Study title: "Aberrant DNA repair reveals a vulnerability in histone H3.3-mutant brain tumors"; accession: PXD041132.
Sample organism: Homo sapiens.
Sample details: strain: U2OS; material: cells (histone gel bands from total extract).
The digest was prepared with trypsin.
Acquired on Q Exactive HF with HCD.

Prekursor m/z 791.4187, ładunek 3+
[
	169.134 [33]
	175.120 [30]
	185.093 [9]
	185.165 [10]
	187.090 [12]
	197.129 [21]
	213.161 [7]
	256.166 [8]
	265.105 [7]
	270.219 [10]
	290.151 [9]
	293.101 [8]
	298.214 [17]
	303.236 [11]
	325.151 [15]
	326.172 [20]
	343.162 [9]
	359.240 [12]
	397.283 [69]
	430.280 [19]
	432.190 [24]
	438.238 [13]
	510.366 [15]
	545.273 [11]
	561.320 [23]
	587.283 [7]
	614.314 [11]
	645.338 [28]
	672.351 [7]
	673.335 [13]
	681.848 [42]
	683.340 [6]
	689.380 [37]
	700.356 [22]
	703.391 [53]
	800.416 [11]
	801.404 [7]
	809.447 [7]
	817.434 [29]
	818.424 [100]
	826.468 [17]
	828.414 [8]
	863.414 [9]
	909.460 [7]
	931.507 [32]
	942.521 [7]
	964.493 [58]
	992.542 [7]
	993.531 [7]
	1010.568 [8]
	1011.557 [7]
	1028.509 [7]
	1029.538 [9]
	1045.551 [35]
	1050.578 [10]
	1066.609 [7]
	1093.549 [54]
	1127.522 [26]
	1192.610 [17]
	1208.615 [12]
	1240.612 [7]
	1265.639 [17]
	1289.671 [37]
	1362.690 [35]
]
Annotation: {"175.120": "y1", "359.240": "y2", "430.280": "y3", "561.320": "y4", "689.380": "y5", "818.424": "y6", "931.507": "y7", "1045.551": "y8", "1208.615": "y9", "1265.639": "y10", "1362.690": "y11", "681.848": "y11++", "213.161": "b2", "397.283": "b3", "510.366": "b4", "826.468": "b7", "672.351": "y5-NH3", "800.416": "y6-H2O", "673.335": "y11-NH3++", "809.447": "b7-NH3", "992.542": "b9-H2O", "993.531": "b9-NH3", "185.165": "a2", "185.093": "int PS", "256.166": "int AK(prop)", "270.219": "int LK(prop)-CO", "298.214": "int LK(prop)", "432.190": "int PGYN", "545.273": "int PGYNI"}
First choice: VLK(prop)ISNDPSPGYNIEQMAK(prop)R, 90%
Modified residues: propionylation on K3 and propionylation on K19
Molecular formula: C104H170N28O33S
Calculated monoisotopic mass: 2371.2206 Da
Precursor error: +5.8 ppm
Explained intensity: 52%
Order not shown by the fragments: V1-L2, S5-D7, P8-S9